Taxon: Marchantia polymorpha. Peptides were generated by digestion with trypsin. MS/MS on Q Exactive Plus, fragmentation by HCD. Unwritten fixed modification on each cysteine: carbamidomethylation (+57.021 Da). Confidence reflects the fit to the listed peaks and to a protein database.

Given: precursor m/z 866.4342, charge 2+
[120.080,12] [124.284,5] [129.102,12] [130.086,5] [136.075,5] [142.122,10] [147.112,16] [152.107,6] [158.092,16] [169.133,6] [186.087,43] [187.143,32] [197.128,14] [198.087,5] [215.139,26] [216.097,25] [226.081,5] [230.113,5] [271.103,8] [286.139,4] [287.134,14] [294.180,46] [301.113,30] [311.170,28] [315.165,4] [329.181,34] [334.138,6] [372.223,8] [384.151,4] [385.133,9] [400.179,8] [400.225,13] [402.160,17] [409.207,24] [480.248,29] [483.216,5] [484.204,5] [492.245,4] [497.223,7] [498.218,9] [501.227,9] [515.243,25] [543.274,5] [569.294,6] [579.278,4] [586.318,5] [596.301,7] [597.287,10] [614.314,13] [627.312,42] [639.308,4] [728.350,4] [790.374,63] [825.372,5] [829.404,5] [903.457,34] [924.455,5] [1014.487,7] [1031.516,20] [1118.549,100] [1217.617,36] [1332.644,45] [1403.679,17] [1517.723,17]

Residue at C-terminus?
Lysine, written K.

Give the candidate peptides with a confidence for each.
LTNADVSQIYFADFK, firm, 99%

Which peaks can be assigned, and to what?
| m/z | ion |
|---|---|
| 1118.55 | y9 |
| 790.37 | y6 |
| 294.18 | y2 |
| 1332.64 | y11 |
| 186.09 | NA internal |
| 627.31 | y5 |
| 1217.62 | y10 |
| 903.46 | y7 |
| 329.18 | b3 |
| 187.14 | a2 |
| 301.11 | NAD internal |
| 480.25 | y4 |
| 311.17 | b3-H2O |
| 215.14 | b2 |
| 515.24 | b5 |
| 216.10 | TN internal |
| 409.21 | y3 |
| 1031.52 | y8 |
| 1517.72 | y13 |
| 402.16 | TNAD internal |
| 1403.68 | y12 |
| 158.09 | NA-CO internal |
| 147.11 | y1 |
| 287.13 | TNA internal |
| 197.13 | b2-H2O |
| 614.31 | b6 |
| 129.10 | y1-H2O |
| 120.08 | imm. F |
| 597.29 | b6-NH3 |
| 498.22 | b5-NH3 |
| 400.18 | NADV internal |
| 1014.49 | y8-NH3 |
| 596.30 | b6-H2O |
| 334.14 | FAD internal |
| 130.09 | y1-NH3 |
| 136.08 | imm. Y |
| 586.32 | a6 |
| 829.40 | b8 |
| 198.09 | TN-H2O internal |
| 315.17 | VSQ internal |
| 492.25 | SQIY internal |
| 286.14 | ADV internal |

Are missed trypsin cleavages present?
None.

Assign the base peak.
Ion y9 is the peak at m/z 1118.549: the last 9 residues (SQIYFADFK), charge 1+.

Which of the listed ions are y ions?
y1, y2, y3, y4, y5, y6, y7, y8, y9, y10, y11, y12 and y13.